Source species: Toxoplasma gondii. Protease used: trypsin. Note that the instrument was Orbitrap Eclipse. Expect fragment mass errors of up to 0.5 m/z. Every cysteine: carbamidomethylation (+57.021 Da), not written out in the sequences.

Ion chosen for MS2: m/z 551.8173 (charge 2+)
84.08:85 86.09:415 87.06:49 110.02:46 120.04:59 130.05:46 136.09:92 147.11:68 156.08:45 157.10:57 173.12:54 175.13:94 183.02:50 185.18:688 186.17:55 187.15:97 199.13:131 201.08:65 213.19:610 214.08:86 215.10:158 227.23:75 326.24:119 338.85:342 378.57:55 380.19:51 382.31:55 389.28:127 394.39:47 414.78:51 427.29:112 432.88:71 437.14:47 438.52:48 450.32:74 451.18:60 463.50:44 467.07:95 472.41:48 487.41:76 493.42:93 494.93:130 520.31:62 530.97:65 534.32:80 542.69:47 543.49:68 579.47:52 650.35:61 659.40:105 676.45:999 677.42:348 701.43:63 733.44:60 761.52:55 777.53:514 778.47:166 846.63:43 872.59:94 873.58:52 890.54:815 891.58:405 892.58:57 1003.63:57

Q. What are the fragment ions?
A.
m/z 86.09: immonium L/I
m/z 120.04: immonium F
m/z 157.10: y1-H2O
m/z 175.13: y1
m/z 185.18: a2
m/z 213.19: b2
m/z 326.24: b3
m/z 338.85: y5 2+
m/z 389.28: y6 2+
m/z 427.29: b4
m/z 450.32: y3
m/z 493.42: y8-H2O 2+
m/z 659.40: y5-NH3
m/z 676.45: y5
m/z 677.42: y5 M+1
m/z 777.53: y6
m/z 778.47: y6 M+1
m/z 890.54: y7
m/z 891.58: y7 M+1
m/z 1003.63: y8

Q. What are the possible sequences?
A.
  VLLTPEQFR [almost certain]

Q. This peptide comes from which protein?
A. Peptide-methionine (R)-S-oxide reductase (TGME49_314000, S8G2R7), residues 101 to 109.

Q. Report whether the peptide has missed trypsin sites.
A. The peptide contains none.

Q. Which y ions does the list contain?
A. y1, y3, y5, y6, y7 and y8.

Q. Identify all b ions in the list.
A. b2, b3 and b4.